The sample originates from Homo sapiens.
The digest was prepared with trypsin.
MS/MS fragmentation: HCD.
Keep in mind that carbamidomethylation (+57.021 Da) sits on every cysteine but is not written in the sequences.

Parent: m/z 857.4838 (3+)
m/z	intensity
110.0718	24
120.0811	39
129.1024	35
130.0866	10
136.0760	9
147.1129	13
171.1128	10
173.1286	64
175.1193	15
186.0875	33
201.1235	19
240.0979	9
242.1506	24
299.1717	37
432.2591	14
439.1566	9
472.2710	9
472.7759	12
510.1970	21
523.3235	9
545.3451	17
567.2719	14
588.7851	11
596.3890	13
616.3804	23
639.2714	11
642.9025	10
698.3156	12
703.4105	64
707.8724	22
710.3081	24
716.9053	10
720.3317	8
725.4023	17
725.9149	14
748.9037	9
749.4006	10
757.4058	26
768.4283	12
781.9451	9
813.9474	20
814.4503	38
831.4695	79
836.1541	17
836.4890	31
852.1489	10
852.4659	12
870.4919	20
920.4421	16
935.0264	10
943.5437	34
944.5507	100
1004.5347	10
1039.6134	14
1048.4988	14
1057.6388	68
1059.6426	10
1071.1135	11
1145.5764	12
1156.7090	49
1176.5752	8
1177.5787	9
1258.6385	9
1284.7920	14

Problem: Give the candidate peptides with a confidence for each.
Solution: ANLMHMM[Oxidation]KLSIKVLLQSALSLGR
Est. probability: 90%
Also possible: ANLMHM[Oxidation]MKLSIKVLLQSALSLGR, probability 5%

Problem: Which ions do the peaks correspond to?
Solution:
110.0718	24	imm(H)
120.0811	39	unknown
129.1024	35	unknown
130.0866	10	unknown
136.0760	9	unknown
147.1129	13	unknown
171.1128	10	int LG
173.1286	64	int LS-CO
175.1193	15	y1
186.0875	33	b2
201.1235	19	int LS
240.0979	9	unknown
242.1506	24	int LQ
299.1717	37	b3
432.2591	14	y4
439.1566	9	unknown
472.2710	9	unknown
472.7759	12	y9(2+)
510.1970	21	unknown
523.3235	9	unknown
545.3451	17	y5
567.2719	14	b5
588.7851	11	unknown
596.3890	13	unknown
616.3804	23	y6
639.2714	11	unknown
642.9025	10	y12(2+)
698.3156	12	b6
703.4105	64	y7
707.8724	22	b12(2+)
710.3081	24	unknown
716.9053	10	unknown
720.3317	8	unknown
725.4023	17	unknown
725.9149	14	unknown
748.9037	9	b13-NH3(2+)
749.4006	10	b13-NH3(2+)+i
757.4058	26	b13(2+)
768.4283	12	unknown
781.9451	9	unknown
813.9474	20	b14(2+)
814.4503	38	y8-NH3
831.4695	79	y8
836.1541	17	precursor-CH4SO(3+)
836.4890	31	precursor-CH4SO(3+)+i
852.1489	10	unknown
852.4659	12	unknown
870.4919	20	b15(2+)
920.4421	16	unknown
935.0264	10	unknown
943.5437	34	unknown
944.5507	100	y9
1004.5347	10	unknown
1039.6134	14	y10-H2O
1048.4988	14	unknown
1057.6388	68	y10
1059.6426	10	unknown
1071.1135	11	y19(2+)
1145.5764	12	unknown
1156.7090	49	y11
1176.5752	8	unknown
1177.5787	9	unknown
1258.6385	9	unknown
1284.7920	14	y12

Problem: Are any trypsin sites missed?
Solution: Cleavage was missed after K8 and K12, for a total of 2.

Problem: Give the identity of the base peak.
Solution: The peak at m/z 944.5507 is assigned to y9, which represents the last 9 residues (LQSALSLGR), charge 1+.

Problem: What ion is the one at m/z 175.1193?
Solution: m/z 175.1193: y1, the last residue (R), charge 1+.

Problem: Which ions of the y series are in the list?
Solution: y1, y4, y5, y6, y7, y8, y9, y10, y11, y12 and y19.